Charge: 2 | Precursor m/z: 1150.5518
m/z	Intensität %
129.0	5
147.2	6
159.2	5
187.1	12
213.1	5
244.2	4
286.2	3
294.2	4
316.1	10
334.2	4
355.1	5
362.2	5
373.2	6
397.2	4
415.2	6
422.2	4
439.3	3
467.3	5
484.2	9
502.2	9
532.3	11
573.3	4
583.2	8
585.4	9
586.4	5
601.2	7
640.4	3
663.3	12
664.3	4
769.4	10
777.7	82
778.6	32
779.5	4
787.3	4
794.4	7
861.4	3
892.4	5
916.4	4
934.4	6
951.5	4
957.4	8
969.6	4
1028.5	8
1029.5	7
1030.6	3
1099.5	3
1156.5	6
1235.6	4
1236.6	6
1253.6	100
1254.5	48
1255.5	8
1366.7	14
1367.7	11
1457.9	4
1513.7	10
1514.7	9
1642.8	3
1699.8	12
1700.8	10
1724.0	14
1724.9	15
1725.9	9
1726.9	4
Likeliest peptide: SVGEEVGEFLPGAAYMMGLNTK
Estimated confidence: 99%
Formula: C101H158N24O33S2
Monoisotopic mass: 2299.0865 Da
Error: +1.1 ppm
Backbone bonds with an ion: 18 of 21
Ions assigned:
129.0  y1-H2O
147.2  y1
159.2  a2
187.1  b2
244.2  b3
355.1  b4-H2O
362.2  y3
373.2  b4
484.2  b5-H2O
502.2  b5
532.3  y5
573.3  a6
583.2  b6-H2O
601.2  b6
640.4  b7-H2O
663.3  y6
664.3  y6 13C
769.4  b8-H2O
787.3  b8
794.4  y7
916.4  b9-H2O
934.4  b9
957.4  y8
1028.5  y9
1099.5  y10
1156.5  y11
1235.6  y12-H2O
1236.6  y12-NH3
1253.6  y12
1254.5  y12 13C
1366.7  y13
1367.7  y13 13C
1513.7  y14
1514.7  y14 13C
1642.8  y15
1699.8  y16
1700.8  y16 13C

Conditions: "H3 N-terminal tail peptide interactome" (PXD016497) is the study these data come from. Derived from Xenopus laevis. Proteolysis: trypsin. Run on Orbitrap Fusion, fragmented with HCD. Fragments were measured at unit resolution, so match them within 0.5 m/z.